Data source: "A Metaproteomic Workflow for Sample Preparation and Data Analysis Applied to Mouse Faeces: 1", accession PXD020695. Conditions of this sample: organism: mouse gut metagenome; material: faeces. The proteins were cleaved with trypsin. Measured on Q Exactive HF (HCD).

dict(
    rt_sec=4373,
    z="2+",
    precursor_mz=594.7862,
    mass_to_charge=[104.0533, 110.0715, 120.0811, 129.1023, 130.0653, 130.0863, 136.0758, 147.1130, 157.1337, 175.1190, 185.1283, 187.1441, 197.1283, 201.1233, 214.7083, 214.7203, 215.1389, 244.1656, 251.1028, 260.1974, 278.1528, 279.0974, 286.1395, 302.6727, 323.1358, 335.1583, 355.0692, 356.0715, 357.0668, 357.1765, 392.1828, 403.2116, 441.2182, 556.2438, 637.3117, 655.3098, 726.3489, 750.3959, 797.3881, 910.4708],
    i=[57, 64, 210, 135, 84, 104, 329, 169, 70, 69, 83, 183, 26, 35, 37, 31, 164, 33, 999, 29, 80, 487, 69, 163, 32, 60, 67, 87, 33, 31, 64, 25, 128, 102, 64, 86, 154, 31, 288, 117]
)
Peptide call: DYLAAVDFM(ox)K [near certain, 99%]
PTMs: oxidation on M9; Molecular formula: C54H81N11O17S; Backbone bonds with an ion: 7 of 9; Order not shown by the fragments: D1-Y2, F8-M9
Peaks accounted for:
104.0533 imm(M)
120.0811 imm(F)
129.1023 y1-H2O
130.0863 y1-NH3
136.0758 imm(Y)
147.1130 y1
157.1337 LA-CO internal
185.1283 LA internal
251.1028 a2
279.0974 b2
286.1395 AVD internal
357.1765 AAVD internal
392.1828 b3
441.2182 y3
556.2438 y4
655.3098 y5
726.3489 y6
797.3881 y7
910.4708 y8